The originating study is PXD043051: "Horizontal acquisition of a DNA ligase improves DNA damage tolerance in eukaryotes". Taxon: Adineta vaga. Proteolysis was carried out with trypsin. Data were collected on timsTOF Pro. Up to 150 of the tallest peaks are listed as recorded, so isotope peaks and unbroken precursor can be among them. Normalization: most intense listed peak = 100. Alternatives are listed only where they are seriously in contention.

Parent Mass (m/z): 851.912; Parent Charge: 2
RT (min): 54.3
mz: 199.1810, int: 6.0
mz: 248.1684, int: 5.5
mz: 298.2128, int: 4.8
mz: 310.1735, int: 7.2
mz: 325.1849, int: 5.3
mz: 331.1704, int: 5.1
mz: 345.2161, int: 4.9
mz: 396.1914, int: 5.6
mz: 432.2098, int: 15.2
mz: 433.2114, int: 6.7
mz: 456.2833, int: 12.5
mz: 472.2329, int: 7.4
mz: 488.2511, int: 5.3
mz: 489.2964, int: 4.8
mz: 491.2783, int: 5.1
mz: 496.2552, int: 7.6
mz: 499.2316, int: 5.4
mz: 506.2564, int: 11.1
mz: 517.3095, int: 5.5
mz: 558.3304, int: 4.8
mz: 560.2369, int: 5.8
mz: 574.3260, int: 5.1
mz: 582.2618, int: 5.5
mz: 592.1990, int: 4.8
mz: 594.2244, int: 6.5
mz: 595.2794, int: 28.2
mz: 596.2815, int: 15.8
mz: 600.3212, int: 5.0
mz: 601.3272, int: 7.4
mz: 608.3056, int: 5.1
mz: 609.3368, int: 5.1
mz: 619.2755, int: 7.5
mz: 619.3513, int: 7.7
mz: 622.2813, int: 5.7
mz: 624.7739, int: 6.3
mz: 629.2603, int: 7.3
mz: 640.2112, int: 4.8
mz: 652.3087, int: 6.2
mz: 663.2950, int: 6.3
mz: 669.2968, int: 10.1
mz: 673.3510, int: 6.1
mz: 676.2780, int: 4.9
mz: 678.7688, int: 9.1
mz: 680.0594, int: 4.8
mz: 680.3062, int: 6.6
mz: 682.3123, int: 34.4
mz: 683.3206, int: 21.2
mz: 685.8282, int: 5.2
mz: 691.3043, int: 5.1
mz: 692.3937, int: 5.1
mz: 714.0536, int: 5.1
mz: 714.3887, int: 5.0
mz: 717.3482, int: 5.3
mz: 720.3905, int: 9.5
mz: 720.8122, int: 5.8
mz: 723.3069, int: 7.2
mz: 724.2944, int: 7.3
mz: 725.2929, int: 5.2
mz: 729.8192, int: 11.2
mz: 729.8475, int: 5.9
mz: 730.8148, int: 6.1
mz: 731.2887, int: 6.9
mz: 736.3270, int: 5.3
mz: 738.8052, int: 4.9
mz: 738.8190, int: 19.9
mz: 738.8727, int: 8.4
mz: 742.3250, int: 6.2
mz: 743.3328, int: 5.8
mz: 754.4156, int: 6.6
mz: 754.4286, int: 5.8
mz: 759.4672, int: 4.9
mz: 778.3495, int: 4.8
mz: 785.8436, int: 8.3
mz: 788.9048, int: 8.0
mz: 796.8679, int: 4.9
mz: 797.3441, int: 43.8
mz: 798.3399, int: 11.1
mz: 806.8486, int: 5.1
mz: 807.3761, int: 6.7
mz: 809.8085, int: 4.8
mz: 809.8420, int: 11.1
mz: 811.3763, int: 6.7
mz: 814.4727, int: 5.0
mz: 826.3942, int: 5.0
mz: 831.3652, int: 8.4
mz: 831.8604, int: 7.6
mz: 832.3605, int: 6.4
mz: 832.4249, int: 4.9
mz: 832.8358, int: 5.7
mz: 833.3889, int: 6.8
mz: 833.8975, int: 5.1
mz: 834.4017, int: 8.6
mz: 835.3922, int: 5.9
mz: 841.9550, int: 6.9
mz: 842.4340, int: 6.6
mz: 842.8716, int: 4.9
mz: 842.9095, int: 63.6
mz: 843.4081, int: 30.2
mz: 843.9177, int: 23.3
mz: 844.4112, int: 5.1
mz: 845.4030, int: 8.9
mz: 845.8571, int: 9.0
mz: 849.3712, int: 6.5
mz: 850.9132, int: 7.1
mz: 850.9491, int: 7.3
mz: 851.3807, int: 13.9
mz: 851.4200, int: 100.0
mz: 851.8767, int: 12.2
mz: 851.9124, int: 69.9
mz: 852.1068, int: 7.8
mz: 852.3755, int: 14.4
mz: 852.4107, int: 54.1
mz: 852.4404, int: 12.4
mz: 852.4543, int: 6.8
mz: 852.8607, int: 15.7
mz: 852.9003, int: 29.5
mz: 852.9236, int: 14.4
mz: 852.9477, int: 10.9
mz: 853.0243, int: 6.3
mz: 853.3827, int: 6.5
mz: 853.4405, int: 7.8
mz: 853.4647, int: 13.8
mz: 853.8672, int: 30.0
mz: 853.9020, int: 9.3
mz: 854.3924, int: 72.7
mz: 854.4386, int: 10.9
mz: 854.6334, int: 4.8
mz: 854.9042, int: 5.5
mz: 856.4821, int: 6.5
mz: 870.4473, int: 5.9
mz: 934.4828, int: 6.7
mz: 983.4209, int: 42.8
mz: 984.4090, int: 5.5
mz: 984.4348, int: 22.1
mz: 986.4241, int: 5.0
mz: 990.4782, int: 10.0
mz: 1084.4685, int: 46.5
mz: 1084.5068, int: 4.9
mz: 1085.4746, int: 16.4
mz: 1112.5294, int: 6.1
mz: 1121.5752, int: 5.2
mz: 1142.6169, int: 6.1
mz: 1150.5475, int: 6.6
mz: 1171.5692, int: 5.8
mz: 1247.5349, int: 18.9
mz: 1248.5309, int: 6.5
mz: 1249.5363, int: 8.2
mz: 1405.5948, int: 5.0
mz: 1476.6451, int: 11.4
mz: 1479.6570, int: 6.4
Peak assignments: [(851.9124, "precursor++"), (842.9095, "precursor-H2O++"), (852.4107, "precursor++ M+1"), (1084.4685, "y8"), (797.3441, "y6"), (983.4209, "y7"), (682.3123, "y5"), (843.4081, "precursor-H2O++ M+1"), (595.2794, "y4"), (683.3206, "y5 M+1"), (738.8190, "y12++"), (1247.5349, "y9"), (1085.4746, "y8 M+1"), (596.2815, "y4 M+1"), (456.2833, "b5"), (1476.6451, "y12"), (729.8192, "y12-H2O++"), (720.3905, "b7"), (1249.5363, "y9 M+2"), (619.3513, "b6"), (601.3272, "b6-H2O"), (1248.5309, "y9 M+1"), (199.1810, "a2"), (692.3937, "a7"), (1405.5948, "y11"), (298.2128, "b3")]
Peptide call: LIAGTYTWDSYQER
Estimated confidence: very strong, 99%
Bond coverage: 8 of 13; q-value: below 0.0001; Order not fixed by the main ion series: G4-T5, Y11-R14